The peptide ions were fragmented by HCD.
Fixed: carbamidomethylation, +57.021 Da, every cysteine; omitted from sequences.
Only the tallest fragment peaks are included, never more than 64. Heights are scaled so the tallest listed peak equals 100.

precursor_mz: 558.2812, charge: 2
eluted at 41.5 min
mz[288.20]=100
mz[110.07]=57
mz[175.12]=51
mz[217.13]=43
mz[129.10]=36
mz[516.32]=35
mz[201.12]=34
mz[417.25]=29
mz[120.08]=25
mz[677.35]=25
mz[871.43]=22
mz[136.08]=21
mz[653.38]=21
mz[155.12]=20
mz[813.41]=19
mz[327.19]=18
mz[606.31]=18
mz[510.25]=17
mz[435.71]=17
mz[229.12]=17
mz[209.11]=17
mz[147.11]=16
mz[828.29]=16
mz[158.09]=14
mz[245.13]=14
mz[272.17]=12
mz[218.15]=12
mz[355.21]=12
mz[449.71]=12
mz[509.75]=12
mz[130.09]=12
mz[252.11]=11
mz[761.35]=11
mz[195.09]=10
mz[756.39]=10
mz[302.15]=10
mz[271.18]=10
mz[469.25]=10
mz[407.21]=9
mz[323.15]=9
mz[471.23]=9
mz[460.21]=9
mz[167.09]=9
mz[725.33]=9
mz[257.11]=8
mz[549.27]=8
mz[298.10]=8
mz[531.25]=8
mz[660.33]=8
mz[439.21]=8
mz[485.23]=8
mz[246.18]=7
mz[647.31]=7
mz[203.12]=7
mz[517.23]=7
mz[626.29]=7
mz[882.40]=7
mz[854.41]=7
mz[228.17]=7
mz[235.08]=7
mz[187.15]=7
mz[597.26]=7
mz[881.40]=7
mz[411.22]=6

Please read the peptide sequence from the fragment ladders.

The precursor at m/z 558.2812, charge 2+, has a neutral mass of 1114.548 Da.

y ladder from the C-terminus, baseline water + proton = 19.018:
y1 147.11: +128.09 = K
y2 218.15: +71.04 = A
y3 355.21: +137.06 = H
y4 469.25: +114.04 = N
y5 606.31: +137.06 = H
y6 677.35: +71.04 = A
y8 871.43: +194.08 = a mass that would fit G + H
Subtracting the last y ion from MH+: 244.13 = a mass that would fit F + P, or L/I + M

b ions, from the N-terminus, starting at a proton (1.007):
b2 245.13: +244.12 = a mass that would fit F + P, or L/I + M
b3 302.15: +57.02 = G
b4 439.21: +137.06 = H
b5 510.25: +71.04 = A
b6 647.31: +137.06 = H
b7 761.35: +114.04 = N
From the final b ion to the full peptide (MH+, water subtracted): 336.19 = a gap that this step does not resolve

What the steps support is <gap 244.12>GHAHNHAK; they leave the rest open.

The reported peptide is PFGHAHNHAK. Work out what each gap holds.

PF weighs 244.121, for the gap of 244.12.
Whole peptide: calculated 1114.542 Da, measured 1114.548.

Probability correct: 99%
Peak labels:
mz,ion
110.07,immonium H
120.08,immonium F
129.10,y(1)-18
130.09,y(1)-17
147.11,y(1)
201.12,y(2)-17
217.13,a(2)
218.15,y(2)
245.13,b(2)
302.15,b(3)
323.15,AHN internal
355.21,y(3)
411.22,a(4)
439.21,b(4)
449.71,b(8)^2
460.21,HAHN internal
469.25,y(4)
485.23,b(9)^2
509.75,y(9)^2
510.25,b(5)
549.27,precursor-18^2
606.31,y(5)
647.31,b(6)
660.33,y(6)-17
677.35,y(6)
761.35,b(7)
854.41,y(8)-17
871.43,y(8)
881.40,b(8)-17
882.40,b(8)-17 M+1